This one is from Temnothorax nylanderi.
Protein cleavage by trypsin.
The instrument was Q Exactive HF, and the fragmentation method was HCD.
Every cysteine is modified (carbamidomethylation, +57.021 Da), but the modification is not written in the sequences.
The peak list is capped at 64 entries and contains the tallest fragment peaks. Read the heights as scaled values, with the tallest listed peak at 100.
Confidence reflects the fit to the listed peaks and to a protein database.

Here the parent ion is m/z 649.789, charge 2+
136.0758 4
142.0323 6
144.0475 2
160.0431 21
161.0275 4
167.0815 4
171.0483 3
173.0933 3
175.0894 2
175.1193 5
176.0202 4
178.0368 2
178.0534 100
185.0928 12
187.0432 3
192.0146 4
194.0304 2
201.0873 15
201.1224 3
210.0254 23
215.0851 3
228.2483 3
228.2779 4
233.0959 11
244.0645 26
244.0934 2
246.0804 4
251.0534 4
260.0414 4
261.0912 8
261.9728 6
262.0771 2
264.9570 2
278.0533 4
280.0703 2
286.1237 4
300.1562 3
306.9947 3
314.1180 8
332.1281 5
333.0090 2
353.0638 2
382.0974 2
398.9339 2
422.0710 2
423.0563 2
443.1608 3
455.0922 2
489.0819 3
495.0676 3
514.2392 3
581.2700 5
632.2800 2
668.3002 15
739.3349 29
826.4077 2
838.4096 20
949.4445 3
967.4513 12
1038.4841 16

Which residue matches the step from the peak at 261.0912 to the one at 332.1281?
The spacing comes out at 71.0369. That corresponds to alanine (A), residue mass 71.0371.

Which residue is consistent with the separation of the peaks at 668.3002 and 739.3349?
The difference is 71.0347, which corresponds to alanine (A), residue mass 71.0371.

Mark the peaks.
136.0758: Imm-Y; 175.1193: y1; 233.0959: a2; 261.0912: b2; 300.1562: int(AEV); 314.1180: b3-H2O; 332.1281: b3; 443.1608: b4-H2O; 581.2700: y4; 668.3002: y5; 739.3349: y6; 838.4096: y7; 949.4445: y8-H2O; 967.4513: y8; 1038.4841: y9

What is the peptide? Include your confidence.
EMAEVASYNER, 99%

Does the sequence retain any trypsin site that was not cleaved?
No, none.

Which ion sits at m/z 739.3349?
The ion at m/z 739.3349 is y6, corresponding to the last 6 residues (ASYNER), charge 1+.

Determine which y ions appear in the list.
y1, y4, y5, y6, y7, y8 and y9.